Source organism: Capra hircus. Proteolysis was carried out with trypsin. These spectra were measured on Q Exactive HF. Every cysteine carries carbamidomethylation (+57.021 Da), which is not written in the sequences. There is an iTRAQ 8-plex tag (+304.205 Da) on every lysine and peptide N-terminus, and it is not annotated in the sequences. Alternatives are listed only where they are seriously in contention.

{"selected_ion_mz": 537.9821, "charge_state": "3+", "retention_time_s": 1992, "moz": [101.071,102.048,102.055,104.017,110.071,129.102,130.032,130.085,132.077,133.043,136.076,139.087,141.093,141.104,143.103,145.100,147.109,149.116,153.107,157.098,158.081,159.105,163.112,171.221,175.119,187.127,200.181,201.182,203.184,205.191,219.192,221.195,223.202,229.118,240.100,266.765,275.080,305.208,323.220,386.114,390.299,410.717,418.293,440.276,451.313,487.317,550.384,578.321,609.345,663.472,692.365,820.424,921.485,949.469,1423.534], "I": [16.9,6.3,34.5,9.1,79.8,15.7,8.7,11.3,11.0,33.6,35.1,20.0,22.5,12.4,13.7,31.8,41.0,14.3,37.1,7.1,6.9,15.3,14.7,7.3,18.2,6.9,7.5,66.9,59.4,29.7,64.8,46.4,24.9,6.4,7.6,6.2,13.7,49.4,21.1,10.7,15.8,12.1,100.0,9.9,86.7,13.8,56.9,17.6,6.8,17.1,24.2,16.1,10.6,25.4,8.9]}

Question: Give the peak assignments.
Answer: y1 (451.313), y2 (550.384), y3 (663.472), b1 (418.293), b2 (578.321), b3 (692.365), b4 (820.424), b5 (949.469), a1 (390.299), imm Q (101.071), imm E (102.055), imm C(cam) (133.043), tag ion (305.208)

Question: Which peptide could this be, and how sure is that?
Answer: ICNQEIVK
Certainty: confident

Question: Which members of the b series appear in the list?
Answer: b1, b2, b3, b4 and b5.